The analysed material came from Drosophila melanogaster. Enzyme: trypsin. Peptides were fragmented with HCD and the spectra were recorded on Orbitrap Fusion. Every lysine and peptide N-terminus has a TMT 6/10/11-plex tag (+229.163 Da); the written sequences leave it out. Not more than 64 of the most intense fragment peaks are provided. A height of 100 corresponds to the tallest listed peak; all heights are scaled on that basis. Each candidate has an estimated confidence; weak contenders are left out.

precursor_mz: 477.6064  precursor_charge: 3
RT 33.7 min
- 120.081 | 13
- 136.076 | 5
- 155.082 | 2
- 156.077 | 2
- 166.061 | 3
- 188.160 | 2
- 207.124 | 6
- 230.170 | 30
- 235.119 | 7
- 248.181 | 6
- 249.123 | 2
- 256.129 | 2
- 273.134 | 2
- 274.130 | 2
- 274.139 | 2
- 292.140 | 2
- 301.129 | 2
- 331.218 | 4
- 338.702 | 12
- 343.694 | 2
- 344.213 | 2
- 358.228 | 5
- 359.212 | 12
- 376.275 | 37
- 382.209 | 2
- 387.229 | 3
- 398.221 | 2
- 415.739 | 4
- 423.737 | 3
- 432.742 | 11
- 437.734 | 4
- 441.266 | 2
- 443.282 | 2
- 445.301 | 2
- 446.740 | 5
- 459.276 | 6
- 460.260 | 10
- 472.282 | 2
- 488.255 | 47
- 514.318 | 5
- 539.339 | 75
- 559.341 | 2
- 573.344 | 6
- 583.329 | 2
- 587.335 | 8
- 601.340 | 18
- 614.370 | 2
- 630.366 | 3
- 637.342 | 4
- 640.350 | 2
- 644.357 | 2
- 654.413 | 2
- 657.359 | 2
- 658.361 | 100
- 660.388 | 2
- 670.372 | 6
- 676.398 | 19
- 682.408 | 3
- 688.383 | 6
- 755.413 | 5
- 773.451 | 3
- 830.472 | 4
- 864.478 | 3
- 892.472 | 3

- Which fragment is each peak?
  {"y(1) +K": 376.275, "y(2) +Y": 539.339, "y(3) +H": 676.398, "y(3)++": 338.702, "y(4) +P": 773.451, "y(4)++": 387.229, "y(5) +G": 830.472, "y(5)++": 415.739, "y(6)++ +L": 472.282, "b(1) +E": 359.212, "b(2) +E": 488.255, "b(3) +L": 601.340, "b(4) +G": 658.361, "b(5) +P": 755.413, "b(6) +H": 892.472, "b(6)++": 446.740, "b(3)-H2O": 583.329, "b(4)-H2O": 640.350, "b(6)-H2O++": 437.734, "a(1)": 331.218, "a(2)": 460.260, "a(3)": 573.344, "a(4)": 630.366, "a(6)": 864.478, "internal-GP": 155.082, "internal-PH-CO": 207.124, "internal-PH": 235.119, "internal-HY-CO": 273.134, "internal-GPH": 292.140, "internal-HY": 301.129, "Imm-Y": 136.076, "whole tag": 230.170}

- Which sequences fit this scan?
  EELGPHYK (very strong)

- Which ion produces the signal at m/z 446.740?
  m/z 446.740 represents b(6)++, namely the first 6 residues (EELGPH), charge 2+.

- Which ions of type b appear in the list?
  b1, b2, b3, b4, b5 and b6.

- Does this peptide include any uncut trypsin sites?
  Zero missed sites.